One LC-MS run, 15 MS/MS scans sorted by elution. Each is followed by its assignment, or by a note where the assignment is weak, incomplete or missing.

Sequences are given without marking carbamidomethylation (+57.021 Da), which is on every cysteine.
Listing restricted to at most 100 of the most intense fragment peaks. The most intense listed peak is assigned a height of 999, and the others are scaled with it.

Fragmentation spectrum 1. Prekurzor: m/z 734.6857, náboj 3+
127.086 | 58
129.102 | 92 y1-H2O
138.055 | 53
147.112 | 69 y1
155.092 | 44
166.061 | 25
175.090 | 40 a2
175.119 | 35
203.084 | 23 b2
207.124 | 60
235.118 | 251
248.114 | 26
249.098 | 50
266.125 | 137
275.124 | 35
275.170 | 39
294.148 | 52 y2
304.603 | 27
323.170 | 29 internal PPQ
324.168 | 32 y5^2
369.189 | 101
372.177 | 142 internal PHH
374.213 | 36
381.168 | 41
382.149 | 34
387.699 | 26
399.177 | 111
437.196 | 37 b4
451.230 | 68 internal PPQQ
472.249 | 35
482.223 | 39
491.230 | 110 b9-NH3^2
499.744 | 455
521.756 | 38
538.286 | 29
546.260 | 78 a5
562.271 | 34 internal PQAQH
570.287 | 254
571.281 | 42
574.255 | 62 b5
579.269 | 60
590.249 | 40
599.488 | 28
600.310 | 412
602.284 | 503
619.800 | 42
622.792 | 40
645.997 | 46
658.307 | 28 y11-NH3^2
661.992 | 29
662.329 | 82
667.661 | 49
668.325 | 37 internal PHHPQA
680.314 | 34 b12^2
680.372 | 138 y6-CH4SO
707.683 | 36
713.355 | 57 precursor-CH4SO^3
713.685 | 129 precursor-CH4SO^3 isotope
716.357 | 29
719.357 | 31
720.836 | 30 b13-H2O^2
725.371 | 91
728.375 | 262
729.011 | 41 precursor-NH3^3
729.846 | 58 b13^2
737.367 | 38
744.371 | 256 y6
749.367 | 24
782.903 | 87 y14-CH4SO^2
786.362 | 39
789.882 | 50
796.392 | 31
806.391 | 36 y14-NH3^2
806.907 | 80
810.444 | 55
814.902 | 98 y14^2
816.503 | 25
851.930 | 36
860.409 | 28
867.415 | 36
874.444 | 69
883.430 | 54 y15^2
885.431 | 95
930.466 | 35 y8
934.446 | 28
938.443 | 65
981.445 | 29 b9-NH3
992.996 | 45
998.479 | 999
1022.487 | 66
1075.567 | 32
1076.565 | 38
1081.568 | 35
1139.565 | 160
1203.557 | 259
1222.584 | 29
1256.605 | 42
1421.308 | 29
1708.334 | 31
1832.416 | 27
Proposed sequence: AMPHHPQAQHHSVPPQQM[Oxidation]K
Confidence: confident, 99%
Elemental formula: C94H144N32O26S2
Theoretical neutral mass: 2201.0371 Da
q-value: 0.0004
Precursor neutral mass: 2201.035 Da
Order taken from the database: A1-M2, P3-H4, P6-H11, P15-Q17

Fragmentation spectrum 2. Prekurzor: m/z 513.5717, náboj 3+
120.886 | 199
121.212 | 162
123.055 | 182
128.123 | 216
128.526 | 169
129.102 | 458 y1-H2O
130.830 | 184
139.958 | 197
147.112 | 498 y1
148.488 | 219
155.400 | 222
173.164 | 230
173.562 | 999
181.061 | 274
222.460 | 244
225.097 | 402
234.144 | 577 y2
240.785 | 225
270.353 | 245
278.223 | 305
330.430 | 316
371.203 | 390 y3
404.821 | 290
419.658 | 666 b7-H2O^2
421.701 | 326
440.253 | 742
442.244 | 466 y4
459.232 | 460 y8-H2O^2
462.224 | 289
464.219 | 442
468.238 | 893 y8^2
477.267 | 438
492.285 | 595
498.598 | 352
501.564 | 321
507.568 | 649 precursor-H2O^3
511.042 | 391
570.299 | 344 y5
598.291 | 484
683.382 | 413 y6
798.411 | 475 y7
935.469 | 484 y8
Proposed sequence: QDTCVHDLQAHSK
Confidence: confident, 99%
Elemental formula: C62H99N21O23S
Theoretical neutral mass: 1537.6943 Da
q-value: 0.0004
Precursor neutral mass: 1537.693 Da
Order taken from the database: Q1-V5

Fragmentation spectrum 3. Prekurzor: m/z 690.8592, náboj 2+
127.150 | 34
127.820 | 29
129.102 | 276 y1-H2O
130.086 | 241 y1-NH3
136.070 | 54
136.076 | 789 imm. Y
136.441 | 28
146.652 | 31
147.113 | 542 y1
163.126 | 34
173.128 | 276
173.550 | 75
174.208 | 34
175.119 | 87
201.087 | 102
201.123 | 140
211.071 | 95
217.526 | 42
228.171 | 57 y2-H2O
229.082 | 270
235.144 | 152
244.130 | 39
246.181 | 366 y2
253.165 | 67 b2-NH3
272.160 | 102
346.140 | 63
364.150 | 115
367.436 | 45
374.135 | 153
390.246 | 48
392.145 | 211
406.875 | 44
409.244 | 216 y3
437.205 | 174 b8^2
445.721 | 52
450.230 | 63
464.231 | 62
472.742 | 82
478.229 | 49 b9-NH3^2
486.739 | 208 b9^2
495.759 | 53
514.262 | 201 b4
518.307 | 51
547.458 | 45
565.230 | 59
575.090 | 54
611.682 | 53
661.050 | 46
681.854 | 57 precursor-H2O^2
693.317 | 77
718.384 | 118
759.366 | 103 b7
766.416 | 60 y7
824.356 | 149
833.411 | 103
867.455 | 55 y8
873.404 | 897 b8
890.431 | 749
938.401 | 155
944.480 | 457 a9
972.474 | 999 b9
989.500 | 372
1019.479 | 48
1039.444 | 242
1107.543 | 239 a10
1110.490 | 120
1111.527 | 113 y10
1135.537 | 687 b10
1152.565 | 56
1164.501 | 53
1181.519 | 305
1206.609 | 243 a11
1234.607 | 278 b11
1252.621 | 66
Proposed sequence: IREDTSGNVYVK
Confidence: confident, 99%
Elemental formula: C59H97N17O21
Theoretical neutral mass: 1379.7045 Da
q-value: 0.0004
Precursor neutral mass: 1379.704 Da
Order taken from the database: I1-R2, E3-D4, S6-G7
Probably mixed in: TVAATNMNETSSR, charge 2, m/z 691.32; its peaks: y1 175.119, b2 201.123, b3 272.160, y4 450.230, y6 693.317, y7 824.356, y8 938.401, y9 1039.444, y10 1110.490, y11 1181.519

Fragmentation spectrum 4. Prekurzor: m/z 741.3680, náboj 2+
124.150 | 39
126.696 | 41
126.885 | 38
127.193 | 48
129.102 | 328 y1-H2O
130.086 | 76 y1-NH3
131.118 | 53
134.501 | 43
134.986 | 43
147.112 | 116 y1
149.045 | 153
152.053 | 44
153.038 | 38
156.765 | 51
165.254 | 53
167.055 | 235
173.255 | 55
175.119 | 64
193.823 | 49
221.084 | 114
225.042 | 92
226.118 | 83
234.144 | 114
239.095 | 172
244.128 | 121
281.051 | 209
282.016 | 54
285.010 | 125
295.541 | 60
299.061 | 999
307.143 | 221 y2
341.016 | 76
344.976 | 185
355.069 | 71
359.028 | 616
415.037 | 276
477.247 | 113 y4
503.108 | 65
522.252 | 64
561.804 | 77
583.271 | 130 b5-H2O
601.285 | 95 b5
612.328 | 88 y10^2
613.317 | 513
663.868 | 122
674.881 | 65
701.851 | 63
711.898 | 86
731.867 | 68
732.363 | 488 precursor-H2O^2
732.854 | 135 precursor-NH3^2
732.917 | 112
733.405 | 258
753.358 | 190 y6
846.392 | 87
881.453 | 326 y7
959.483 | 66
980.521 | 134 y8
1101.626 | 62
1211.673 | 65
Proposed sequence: EEDKVKFEGLCK
Confidence: confident, 99%
Elemental formula: C64H104N16O22S
Theoretical neutral mass: 1480.7232 Da
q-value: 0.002
Precursor neutral mass: 1480.721 Da
Order taken from the database: D3-K4, F7-E8, G9-L10

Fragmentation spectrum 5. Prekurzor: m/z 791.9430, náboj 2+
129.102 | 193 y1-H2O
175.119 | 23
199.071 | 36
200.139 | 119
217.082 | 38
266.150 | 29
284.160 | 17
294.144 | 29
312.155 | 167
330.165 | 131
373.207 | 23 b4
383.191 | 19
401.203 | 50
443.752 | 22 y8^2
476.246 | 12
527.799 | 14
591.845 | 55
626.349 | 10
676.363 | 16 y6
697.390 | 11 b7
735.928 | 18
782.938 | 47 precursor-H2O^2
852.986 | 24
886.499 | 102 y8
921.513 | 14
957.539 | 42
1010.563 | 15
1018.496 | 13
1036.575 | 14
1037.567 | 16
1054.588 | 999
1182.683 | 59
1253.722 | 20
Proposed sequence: ASITNIPPLTEGNKK
Confidence: possible, 60%
Precursor neutral mass: 1581.871 Da

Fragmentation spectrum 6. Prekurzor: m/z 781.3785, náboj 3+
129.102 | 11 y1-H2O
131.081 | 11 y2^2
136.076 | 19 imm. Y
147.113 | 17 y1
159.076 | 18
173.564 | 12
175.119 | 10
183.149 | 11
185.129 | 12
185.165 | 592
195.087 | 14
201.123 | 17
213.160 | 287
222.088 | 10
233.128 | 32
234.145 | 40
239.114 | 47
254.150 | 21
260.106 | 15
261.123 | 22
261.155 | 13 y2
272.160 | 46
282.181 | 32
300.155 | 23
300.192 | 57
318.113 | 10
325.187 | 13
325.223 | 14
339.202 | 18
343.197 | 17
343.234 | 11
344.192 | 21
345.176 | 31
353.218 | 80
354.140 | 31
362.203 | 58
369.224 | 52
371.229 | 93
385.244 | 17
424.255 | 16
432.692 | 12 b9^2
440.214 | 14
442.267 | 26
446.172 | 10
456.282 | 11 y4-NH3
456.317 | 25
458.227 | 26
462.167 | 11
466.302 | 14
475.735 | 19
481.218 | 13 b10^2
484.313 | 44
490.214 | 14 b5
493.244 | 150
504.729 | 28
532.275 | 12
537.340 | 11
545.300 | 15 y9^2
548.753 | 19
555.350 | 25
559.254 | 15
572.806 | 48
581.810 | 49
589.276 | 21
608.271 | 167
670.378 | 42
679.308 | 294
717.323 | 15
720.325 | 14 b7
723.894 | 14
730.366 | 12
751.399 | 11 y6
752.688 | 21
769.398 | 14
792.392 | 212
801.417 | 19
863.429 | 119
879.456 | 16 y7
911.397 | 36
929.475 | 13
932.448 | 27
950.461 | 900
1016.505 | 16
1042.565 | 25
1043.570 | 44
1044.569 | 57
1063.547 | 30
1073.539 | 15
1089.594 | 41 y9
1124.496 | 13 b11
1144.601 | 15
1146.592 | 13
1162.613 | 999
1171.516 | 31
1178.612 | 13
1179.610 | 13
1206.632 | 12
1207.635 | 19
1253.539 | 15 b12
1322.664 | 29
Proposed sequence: SHGAHVMSGPYEPLQYDVINK
Confidence: probable, 90%
Elemental formula: C104H156N28O32S
Theoretical neutral mass: 2341.1161 Da
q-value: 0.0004
Precursor neutral mass: 2341.114 Da
Order taken from the database: S1-H5, V6-M7, S8-G9, P13-L14, Y16-I19

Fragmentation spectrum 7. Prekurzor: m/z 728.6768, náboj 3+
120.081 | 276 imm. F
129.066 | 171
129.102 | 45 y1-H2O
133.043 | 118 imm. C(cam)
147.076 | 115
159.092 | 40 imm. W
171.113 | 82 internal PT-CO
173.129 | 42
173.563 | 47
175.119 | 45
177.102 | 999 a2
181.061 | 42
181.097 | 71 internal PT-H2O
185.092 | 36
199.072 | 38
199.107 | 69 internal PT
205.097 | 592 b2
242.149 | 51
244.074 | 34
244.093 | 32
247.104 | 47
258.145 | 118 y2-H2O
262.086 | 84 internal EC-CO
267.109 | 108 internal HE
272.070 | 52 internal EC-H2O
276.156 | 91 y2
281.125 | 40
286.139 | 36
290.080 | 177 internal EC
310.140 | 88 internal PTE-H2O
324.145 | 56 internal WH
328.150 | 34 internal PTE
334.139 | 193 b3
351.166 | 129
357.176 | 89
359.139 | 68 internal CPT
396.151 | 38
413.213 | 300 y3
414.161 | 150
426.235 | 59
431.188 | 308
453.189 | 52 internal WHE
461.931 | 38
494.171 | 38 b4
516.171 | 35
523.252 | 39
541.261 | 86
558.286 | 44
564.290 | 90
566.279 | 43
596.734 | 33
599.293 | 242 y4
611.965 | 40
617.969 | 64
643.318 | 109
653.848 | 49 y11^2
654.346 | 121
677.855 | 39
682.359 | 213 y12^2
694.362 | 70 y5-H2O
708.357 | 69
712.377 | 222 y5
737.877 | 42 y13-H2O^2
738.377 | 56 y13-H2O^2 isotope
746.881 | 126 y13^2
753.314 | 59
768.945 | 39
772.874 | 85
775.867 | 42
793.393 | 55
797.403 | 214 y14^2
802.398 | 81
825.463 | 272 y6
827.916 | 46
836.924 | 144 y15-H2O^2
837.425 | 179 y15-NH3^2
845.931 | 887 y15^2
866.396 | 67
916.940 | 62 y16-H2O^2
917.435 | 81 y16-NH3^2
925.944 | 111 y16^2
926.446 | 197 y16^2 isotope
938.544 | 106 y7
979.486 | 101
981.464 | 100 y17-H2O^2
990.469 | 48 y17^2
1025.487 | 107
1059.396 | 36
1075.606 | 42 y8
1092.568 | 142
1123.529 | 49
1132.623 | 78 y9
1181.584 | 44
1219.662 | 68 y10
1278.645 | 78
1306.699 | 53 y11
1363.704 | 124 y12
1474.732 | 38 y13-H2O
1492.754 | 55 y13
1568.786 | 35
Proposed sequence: GFECPTEGSSGHLLLWHEK
Confidence: confident, 99%
Elemental formula: C97H142N26O30S
Theoretical neutral mass: 2183.0106 Da
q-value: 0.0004
Precursor neutral mass: 2183.009 Da
Order taken from the database: G1-F2, E18-K19
Probably mixed in: AGLDPSIQDQPSNGG, charge 2, m/z 728.34; its peaks: b2 129.066, b3 242.149, y3 247.104, b4 357.176, y5 431.188, b6 541.261, b7 654.346, b10 1025.487

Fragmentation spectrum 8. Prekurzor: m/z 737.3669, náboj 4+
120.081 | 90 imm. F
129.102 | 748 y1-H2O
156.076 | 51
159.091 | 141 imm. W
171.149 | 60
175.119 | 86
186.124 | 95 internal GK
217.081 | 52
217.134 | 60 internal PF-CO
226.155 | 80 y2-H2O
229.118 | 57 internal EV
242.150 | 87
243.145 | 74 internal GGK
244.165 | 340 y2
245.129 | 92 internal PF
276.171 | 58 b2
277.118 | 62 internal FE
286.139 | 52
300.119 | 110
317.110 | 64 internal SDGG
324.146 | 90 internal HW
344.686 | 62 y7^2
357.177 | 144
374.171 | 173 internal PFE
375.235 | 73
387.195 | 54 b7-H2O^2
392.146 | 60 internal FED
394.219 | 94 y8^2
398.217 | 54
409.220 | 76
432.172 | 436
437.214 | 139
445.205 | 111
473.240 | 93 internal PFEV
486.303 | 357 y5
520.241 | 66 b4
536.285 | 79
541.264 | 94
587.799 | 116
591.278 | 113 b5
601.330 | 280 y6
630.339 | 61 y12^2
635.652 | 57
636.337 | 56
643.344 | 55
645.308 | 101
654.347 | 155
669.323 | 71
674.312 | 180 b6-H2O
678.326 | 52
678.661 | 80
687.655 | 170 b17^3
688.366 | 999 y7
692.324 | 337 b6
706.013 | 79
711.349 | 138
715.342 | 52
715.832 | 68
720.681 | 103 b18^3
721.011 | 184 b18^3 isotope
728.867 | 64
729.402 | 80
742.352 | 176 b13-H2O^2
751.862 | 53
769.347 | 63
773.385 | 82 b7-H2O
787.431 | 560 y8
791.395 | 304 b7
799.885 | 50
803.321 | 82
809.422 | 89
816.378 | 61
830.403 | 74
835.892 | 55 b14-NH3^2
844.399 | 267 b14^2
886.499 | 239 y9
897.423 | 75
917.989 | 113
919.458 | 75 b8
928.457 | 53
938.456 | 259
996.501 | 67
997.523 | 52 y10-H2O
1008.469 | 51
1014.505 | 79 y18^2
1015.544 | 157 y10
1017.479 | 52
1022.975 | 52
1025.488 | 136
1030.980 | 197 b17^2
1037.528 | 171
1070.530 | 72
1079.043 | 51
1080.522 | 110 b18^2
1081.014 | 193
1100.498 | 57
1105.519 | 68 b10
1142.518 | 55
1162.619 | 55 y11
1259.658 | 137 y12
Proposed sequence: KFEDATVQADMKHWPFEVVSDGGKPK
Confidence: confident, 99%
Elemental formula: C133H200N34O40S
Theoretical neutral mass: 2945.4382 Da
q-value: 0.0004
Precursor neutral mass: 2945.438 Da
Order taken from the database: K1-F2, E3-D4, A9-D10, M11-W14, G22-K24, P25-K26

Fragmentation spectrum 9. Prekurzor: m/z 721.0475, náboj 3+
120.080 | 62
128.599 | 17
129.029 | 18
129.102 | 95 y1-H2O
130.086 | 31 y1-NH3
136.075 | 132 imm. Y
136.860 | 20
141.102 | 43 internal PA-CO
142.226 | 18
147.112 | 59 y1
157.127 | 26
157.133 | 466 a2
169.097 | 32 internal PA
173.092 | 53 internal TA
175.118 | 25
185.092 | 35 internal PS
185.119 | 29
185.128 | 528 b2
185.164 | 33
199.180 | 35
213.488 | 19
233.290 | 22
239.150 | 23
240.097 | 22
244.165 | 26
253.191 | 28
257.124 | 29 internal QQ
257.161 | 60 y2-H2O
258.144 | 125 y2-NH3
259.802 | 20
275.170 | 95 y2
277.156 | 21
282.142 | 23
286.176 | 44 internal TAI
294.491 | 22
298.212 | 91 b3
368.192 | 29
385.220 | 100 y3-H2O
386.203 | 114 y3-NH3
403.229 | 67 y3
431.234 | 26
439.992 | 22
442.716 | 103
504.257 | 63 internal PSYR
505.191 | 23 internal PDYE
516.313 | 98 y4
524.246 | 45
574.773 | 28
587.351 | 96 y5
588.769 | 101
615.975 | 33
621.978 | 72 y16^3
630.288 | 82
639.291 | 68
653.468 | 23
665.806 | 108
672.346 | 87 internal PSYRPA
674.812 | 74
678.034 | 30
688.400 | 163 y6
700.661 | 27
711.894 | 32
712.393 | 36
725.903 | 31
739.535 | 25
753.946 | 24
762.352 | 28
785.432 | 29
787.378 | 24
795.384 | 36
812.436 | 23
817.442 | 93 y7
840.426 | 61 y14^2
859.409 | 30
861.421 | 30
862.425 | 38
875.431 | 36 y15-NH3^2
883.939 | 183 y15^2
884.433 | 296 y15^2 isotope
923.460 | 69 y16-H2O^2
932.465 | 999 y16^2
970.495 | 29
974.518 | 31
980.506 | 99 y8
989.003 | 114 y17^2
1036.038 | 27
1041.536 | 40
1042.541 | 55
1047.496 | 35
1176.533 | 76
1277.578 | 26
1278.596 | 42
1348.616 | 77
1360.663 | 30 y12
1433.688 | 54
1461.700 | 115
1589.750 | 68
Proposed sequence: ALLPSYRPAPDYETAIQQK
Confidence: confident, 99%
Elemental formula: C98H153N25O30
Theoretical neutral mass: 2160.1215 Da
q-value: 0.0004
Precursor neutral mass: 2160.121 Da
Order taken from the database: A1-L2, Y6-R7, P8-D11

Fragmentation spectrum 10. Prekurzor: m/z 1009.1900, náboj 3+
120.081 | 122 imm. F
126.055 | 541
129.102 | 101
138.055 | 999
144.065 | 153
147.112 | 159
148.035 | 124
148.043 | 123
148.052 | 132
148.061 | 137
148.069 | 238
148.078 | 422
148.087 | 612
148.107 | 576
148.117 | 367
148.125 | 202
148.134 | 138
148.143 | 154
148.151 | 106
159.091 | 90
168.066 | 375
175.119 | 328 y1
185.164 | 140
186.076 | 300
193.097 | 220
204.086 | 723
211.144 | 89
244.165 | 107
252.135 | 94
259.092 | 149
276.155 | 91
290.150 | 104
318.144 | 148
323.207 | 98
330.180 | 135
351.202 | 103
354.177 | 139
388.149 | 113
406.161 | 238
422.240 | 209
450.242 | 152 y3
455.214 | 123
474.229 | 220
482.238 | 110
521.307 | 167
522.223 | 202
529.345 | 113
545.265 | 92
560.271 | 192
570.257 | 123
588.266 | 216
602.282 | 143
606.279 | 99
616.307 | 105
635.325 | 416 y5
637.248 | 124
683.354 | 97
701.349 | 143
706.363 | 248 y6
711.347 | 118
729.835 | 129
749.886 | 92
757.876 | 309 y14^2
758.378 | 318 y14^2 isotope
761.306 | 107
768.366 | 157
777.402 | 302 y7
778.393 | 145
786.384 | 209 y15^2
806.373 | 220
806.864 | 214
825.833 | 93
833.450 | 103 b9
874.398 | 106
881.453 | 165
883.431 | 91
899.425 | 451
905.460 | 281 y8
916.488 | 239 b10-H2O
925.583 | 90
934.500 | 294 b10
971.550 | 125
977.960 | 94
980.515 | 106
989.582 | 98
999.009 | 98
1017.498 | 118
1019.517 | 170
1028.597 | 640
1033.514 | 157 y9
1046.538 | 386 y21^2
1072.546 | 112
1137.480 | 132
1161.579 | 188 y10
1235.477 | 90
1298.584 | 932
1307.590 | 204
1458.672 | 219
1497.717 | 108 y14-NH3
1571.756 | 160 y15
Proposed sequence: QSPAPAPLATPPGVAVGPGAQQQQAAGQFQR
Confidence: probable, 90%
Elemental formula: C132H209N41O41
Theoretical neutral mass: 3024.5530 Da
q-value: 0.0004
Precursor neutral mass: 3024.548 Da
Order taken from the database: Q1-A9, P11-V16, P18-Q21, G27-Q28, F29-Q30

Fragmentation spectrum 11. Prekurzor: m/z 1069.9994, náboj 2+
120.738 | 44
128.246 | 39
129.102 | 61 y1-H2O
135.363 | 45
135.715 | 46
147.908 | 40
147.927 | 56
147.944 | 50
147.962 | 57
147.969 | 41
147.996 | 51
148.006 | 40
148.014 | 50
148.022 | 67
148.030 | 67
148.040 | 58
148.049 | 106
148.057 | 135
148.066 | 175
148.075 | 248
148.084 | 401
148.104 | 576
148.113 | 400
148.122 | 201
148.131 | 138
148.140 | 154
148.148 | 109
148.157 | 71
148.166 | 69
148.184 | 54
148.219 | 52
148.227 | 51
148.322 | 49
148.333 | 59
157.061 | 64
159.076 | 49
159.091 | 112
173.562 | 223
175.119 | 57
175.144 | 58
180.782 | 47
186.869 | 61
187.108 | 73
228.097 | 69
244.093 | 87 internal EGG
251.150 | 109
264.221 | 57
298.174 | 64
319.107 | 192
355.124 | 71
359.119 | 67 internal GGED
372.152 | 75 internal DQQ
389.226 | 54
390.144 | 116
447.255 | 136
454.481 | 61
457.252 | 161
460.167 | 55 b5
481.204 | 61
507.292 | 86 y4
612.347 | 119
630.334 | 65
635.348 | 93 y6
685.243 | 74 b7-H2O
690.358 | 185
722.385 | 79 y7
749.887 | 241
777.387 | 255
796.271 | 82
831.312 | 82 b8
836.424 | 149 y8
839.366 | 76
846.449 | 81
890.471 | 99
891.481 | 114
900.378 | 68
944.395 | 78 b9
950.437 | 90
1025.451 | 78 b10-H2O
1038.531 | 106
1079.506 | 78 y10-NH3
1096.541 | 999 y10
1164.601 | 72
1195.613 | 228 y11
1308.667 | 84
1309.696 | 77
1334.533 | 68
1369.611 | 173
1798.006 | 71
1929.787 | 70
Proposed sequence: SEGGEDQQLVPYNSGAFNVK
Confidence: probable, 90%
Elemental formula: C92H139N25O34
Theoretical neutral mass: 2137.9916 Da
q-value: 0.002
Precursor neutral mass: 2137.984 Da
Order taken from the database: S1-E5, D6-Q8, P11-Y12, G15-A16, F17-K20

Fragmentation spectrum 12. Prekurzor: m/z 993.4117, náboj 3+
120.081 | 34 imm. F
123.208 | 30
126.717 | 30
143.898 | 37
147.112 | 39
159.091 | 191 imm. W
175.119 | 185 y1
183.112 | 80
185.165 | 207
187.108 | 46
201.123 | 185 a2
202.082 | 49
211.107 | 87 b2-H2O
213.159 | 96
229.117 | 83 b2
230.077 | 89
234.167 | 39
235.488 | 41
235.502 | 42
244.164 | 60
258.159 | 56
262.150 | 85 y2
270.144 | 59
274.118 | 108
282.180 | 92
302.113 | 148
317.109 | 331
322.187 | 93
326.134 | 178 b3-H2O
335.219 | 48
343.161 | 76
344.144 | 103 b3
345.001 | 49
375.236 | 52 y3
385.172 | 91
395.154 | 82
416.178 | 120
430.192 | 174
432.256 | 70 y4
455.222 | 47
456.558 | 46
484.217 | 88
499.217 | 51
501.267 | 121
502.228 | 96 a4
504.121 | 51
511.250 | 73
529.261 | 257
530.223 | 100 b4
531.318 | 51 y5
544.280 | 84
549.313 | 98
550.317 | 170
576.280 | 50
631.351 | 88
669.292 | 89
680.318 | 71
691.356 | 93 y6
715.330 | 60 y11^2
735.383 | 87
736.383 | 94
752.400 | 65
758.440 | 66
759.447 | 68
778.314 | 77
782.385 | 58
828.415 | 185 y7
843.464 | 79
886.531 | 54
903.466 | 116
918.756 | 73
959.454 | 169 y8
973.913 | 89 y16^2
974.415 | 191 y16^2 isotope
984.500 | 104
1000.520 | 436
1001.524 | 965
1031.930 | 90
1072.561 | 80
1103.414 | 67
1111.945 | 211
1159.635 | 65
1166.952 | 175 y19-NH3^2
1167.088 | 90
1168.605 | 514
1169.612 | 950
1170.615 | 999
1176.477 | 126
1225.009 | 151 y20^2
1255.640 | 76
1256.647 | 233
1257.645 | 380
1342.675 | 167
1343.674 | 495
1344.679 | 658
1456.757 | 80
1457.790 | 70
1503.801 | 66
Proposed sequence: EVDWVQCDGGCDQWFHMHCVGLSR
Confidence: confident, 99%
Elemental formula: C126H180N38O39S4
Theoretical neutral mass: 2977.2153 Da
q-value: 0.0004
Precursor neutral mass: 2977.213 Da
Order taken from the database: E1-V2, V5-D8, G9-Q13, W14-H16

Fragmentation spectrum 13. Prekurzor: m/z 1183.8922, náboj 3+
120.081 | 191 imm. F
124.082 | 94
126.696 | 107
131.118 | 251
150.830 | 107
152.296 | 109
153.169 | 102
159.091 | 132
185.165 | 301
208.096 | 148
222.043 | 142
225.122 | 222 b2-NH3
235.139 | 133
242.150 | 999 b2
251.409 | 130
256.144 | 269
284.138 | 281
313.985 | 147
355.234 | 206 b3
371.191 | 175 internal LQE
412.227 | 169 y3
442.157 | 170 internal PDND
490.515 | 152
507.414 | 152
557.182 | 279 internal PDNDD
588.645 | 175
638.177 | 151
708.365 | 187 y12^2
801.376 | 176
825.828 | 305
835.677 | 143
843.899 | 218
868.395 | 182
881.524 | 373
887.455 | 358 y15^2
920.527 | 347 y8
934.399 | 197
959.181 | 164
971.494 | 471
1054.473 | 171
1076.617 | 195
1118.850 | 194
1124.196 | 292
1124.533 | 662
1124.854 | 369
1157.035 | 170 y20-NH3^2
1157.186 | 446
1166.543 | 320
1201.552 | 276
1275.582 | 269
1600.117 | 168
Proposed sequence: LQLQEFFDQAPDNDDPNFEHQTPNLLAHQK
Confidence: possible, 60%
Precursor neutral mass: 3548.655 Da

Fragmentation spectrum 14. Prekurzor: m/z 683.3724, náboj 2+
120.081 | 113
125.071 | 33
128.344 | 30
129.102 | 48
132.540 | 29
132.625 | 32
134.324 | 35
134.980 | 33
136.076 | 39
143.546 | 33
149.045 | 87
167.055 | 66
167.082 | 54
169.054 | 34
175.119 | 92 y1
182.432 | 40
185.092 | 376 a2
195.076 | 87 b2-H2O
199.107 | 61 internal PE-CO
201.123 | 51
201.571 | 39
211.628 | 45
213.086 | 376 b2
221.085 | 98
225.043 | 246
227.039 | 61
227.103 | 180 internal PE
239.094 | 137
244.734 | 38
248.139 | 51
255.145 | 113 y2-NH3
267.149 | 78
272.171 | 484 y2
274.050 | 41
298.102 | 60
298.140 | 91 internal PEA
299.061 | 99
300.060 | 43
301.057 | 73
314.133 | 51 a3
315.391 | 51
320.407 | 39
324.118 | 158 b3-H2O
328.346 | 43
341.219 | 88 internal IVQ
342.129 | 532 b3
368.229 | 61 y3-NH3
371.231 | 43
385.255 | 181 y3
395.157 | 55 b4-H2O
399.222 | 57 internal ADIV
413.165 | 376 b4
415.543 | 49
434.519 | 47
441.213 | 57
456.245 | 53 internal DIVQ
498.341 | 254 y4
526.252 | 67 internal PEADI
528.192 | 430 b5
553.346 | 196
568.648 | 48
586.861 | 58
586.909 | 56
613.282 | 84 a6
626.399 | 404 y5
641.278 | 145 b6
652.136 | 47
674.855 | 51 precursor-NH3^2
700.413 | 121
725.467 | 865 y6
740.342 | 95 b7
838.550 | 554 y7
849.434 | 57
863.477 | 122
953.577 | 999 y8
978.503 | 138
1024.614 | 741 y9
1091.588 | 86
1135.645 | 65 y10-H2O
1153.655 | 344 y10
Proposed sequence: DPEADIVQLLPR
Confidence: confident, 99%
Elemental formula: C60H100N16O20
Theoretical neutral mass: 1364.7300 Da
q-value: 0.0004
Precursor neutral mass: 1364.730 Da
Order taken from the database: D1-P2
Probably mixed in: QFLDYFPPAIR, charge 2, m/z 683.86; its peaks: y5 553.346, y6 700.413, y7 863.477, y8 978.503, y9 1091.588

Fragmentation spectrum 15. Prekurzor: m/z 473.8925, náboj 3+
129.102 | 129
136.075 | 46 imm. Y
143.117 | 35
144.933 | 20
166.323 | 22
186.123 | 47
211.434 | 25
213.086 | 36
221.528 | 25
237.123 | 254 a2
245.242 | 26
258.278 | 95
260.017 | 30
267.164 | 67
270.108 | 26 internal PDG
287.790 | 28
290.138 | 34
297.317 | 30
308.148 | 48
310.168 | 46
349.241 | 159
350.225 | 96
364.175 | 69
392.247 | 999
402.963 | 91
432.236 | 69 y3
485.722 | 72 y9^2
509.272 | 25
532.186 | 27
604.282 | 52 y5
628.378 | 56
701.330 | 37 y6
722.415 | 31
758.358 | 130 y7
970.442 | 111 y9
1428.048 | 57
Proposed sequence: TYGKPDGPGDAWR
Confidence: probable, 90%
Elemental formula: C63H90N18O20
Theoretical neutral mass: 1418.6579 Da
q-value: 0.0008
Precursor neutral mass: 1418.656 Da
Order taken from the database: T1-K4, P5-D6, G9-D10, A11-R13

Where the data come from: Enzyme used for proteolysis: trypsin. Recorded on Orbitrap Fusion.